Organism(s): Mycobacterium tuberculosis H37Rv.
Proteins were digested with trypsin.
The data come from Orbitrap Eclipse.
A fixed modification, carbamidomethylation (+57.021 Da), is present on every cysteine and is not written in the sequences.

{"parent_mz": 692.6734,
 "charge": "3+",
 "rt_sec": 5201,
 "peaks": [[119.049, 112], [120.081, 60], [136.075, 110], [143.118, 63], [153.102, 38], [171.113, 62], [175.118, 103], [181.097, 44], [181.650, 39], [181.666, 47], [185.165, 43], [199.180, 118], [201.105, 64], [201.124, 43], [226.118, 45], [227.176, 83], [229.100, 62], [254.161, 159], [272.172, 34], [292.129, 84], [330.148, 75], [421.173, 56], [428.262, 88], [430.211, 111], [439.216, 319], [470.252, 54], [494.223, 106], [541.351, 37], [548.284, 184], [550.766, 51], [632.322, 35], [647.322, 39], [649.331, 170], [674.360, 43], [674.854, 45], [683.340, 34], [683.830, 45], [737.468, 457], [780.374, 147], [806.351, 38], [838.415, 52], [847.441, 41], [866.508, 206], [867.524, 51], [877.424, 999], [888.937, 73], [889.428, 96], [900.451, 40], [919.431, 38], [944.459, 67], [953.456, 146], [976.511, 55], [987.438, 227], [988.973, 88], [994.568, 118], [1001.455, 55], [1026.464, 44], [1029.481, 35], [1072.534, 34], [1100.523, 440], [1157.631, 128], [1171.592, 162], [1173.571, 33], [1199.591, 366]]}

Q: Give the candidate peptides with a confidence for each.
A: VAETGDREELVPMTPFER, 0.99

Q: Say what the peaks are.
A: immonium F (120.081) | a2 (143.118) | b2-18 (153.102) | b2 (171.113) | y1 (175.118) | int PM-28 (201.105) | y3(2+) (226.118) | int PM (229.100) | int PMT (330.148) | y7-18(2+) (430.211) | y7(2+) (439.216) | b9(2+) (494.223) | y4 (548.284) | b10(2+) (550.766) | y5 (649.331) | y6 (780.374) | y14(2+) (838.415) | y7 (877.424) | y15(2+) (888.937) | y16(2+) (953.456) | b9 (987.438) | y17(2+) (988.973) | a10 (1072.534) | b10 (1100.523) | a11 (1171.592) | b11 (1199.591)

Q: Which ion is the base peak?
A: The ion y7 accounts for m/z 877.424: the last 7 residues (PMTPFER), charge 1+.

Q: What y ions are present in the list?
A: y1, y3, y4, y5, y6, y7, y14, y15, y16 and y17.

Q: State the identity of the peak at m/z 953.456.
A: m/z 953.456 represents y16(2+), namely the last 16 residues (ETGDREELVPMTPFER), charge 2+.

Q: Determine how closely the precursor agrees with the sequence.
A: Calculated m/z 692.6737 implies an error of -0.5 ppm.